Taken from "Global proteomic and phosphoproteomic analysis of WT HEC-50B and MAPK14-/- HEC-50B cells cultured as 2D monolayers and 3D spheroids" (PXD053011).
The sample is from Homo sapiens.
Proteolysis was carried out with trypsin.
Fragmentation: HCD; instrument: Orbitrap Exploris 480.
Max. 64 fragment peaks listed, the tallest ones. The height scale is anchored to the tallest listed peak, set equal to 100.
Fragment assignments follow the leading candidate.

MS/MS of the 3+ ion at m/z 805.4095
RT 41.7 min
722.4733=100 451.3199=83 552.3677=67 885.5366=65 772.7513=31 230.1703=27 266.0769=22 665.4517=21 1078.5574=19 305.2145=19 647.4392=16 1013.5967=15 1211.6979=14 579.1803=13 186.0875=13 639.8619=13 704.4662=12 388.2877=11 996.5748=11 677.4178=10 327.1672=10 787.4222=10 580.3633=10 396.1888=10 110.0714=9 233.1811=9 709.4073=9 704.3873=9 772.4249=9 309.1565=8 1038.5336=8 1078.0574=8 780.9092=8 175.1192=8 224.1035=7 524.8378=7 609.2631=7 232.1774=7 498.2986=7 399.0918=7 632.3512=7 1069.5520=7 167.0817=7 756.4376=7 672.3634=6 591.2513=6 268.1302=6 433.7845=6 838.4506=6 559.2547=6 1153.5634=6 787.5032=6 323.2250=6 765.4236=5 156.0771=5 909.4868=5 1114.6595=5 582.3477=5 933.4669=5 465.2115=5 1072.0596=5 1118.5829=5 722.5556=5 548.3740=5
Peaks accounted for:
305.2145 cleaved tag
433.7845 b2 2+
451.3199 y1
524.8378 b4-H3PO4 2+
580.3633 y2
582.3477 b5-H3PO4 2+
639.8619 b6-H3PO4 2+
704.3873 b7-H3PO4 2+
709.4073 y3
772.7513 p-H3PO4 3+
838.4506 y4
909.4868 y5
933.4669 b11-H3PO4 2+
1038.5336 y6
1153.5634 y7
Candidates, best first:
1. [TMTpro]-K[TMTpro]EIS[Phospho]DDEAEEEK[TMTpro], probability 99%
Modifications: a TMTpro tag on the N-terminus, a TMTpro tag on K1, phosphorylation on S4 and a TMTpro tag on K12; Elemental formula: C81[13C]21H168N17[15N]6O40P; Monoisotopic mass: 2413.2083 Da; Mass error: -0.7 ppm; Bonds covered: 8 of 11; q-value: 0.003; Order not shown by the fragments: K1-E2, I3-D5